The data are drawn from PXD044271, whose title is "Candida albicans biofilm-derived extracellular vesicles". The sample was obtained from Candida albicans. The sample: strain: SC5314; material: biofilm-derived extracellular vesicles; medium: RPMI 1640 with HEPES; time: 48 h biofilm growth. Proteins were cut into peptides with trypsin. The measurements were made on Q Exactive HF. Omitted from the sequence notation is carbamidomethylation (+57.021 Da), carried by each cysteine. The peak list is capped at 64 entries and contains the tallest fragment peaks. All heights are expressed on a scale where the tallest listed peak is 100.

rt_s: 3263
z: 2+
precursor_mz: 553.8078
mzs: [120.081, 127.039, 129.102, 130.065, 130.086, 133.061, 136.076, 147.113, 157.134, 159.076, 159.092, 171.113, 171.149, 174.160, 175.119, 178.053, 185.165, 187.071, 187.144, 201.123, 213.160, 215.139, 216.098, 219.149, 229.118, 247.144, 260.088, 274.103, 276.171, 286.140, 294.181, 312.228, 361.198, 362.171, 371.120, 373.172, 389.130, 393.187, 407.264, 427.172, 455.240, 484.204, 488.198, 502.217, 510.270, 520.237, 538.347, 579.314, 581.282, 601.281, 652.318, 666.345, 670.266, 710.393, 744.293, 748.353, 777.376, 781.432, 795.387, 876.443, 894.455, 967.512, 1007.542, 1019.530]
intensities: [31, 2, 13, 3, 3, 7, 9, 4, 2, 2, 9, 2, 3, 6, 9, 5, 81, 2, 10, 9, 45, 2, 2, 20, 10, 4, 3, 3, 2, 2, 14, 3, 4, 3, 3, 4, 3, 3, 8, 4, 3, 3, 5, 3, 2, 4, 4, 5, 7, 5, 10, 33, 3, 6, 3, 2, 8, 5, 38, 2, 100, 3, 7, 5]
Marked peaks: 147.113 -> y1 +K, 294.181 -> y2 +F, 407.264 -> y3 +I, 579.314 -> y5 +GD, 666.345 -> y6 +S, 795.387 -> y7 +E, 894.455 -> y8 +V, 1007.542 -> y9 +I, 213.160 -> b2 +VI, 312.228 -> b3 +V, 129.102 -> y1-H2O, 130.086 -> y1-NH3, 276.171 -> y2-H2O, 777.376 -> y7-H2O, 876.443 -> y8-H2O, 185.165 -> a2, 201.123 -> int(VE-CO), 229.118 -> int(VE), 260.088 -> int(SGD), 274.103 -> int(ESG), 286.140 -> int(GDI), 373.172 -> int(VESG), 389.130 -> int(ESGD), 120.081 -> F immonium
Likeliest peptide: VIVESGDIFK (0.99)
Modifications: none
Elemental formula: C51H83N11O16
Protein match: Alpha-1,6-mannanase (ECS1, A0A1D8PIN7)
Protein's organism: Candida albicans
Observed mass: 1105.601 Da
Residues whose order the peaks leave open: G6-D7
Looks chimeric with: SKTNIFWAGDLLHR (3+), giving 175.119 -> y1, 538.347 -> y4, 710.393 -> y6, 781.432 -> y7, 967.512 -> y8